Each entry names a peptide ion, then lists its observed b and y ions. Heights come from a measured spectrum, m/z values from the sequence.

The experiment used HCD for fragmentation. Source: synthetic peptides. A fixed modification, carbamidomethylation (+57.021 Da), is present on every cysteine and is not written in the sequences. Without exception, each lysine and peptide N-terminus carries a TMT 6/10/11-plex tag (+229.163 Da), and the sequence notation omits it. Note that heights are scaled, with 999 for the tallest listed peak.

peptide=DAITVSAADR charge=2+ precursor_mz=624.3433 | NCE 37
(175.119 999) <y_1>
(345.197 230) <b_1>
(416.234 210) <b_2>
(519.252 40) <y_5>
(529.318 180) <b_3>
(618.321 50) <y_6>
(630.366 230) <b_4>
(719.368 110) <y_7>
(729.434 140) <b_5>
(816.466 130) <b_6>
(832.452 80) <y_8>
(887.504 60) <b_7>
(903.489 200) <y_9>
(1073.568 120) <b_9>

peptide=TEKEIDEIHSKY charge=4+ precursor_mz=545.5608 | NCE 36
(382.219 160) <y_4²⁺>
(409.263 30) <b_3²⁺>
(438.761 30) <y_5²⁺>
(460.260 20) <b_2>
(473.784 130) <b_4²⁺>
(518.624 30) <b_9³⁺>
(530.326 60) <b_5²⁺>
(539.339 180) <y_2>
(547.635 30) <b_10³⁺>
(587.840 709) <b_6²⁺>
(617.337 10) <y_8²⁺>
(626.371 589) <y_3>
(652.361 999) <b_7²⁺>
(708.903 280) <b_8²⁺>
(763.430 160) <y_4>
(1120.584 10) <y_7>
(1303.715 20) <b_7>

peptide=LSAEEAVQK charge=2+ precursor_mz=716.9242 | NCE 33
(343.254 999) <b_1>
(376.276 779) <y_1>
(430.286 500) <b_2>
(501.323 310) <b_3>
(504.334 809) <y_2>
(603.403 400) <y_3>
(630.366 480) <b_4>
(674.440 490) <y_4>
(759.409 589) <b_5>
(803.482 350) <y_5>
(830.446 599) <b_6>
(929.514 450) <b_7>
(932.525 190) <y_6>
(1003.562 170) <y_7>
(1057.573 200) <b_8>
(1090.594 470) <y_8>

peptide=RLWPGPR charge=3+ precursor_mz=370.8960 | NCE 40
(175.119 649) <y_1>
(193.639 589) <b_1²⁺>
(213.627 70) <y_4²⁺>
(250.181 80) <b_2²⁺>
(272.172 180) <y_2>
(329.193 300) <y_3>
(343.221 220) <b_3²⁺>
(386.271 140) <b_1>
(391.747 80) <b_4²⁺>
(420.258 190) <b_5²⁺>
(426.246 999) <y_4>
(499.355 40) <b_2>
(612.325 110) <y_5>
(685.435 50) <b_3>
(725.409 80) <y_6>

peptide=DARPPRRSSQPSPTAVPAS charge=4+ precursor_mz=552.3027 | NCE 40
(106.050 50) <y_1>
(177.087 60) <y_2>
(274.140 739) <y_3>
(286.671 40) <b_3²⁺>
(345.197 190) <b_1>
(373.208 10) <y_4>
(460.927 20) <b_10³⁺>
(493.278 20) <b_11³⁺>
(522.288 50) <b_12³⁺>
(539.825 10) <b_7²⁺>
(554.639 40) <b_13³⁺>
(572.335 40) <b_3>
(588.322 330) <b_14³⁺>
(597.659 230) <y_17³⁺>
(612.001 999) <b_15³⁺>
(645.024 250) <b_16³⁺>
(690.887 20) <b_10²⁺>
(881.979 40) <b_14²⁺>
(895.985 40) <y_17²⁺>
(917.498 90) <b_15²⁺>

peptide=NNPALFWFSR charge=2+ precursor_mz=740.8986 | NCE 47
(175.119 599) <y_1>
(262.151 170) <y_2>
(344.213 769) <b_1>
(409.219 130) <y_3>
(458.256 999) <b_2>
(555.309 210) <b_3>
(595.299 130) <y_4>
(626.346 689) <b_4>
(739.430 420) <b_5>
(742.367 90) <y_5>
(855.451 60) <y_6>
(886.498 100) <b_6>
(926.488 40) <y_7>
(1023.541 100) <y_8>
(1137.584 20) <y_9>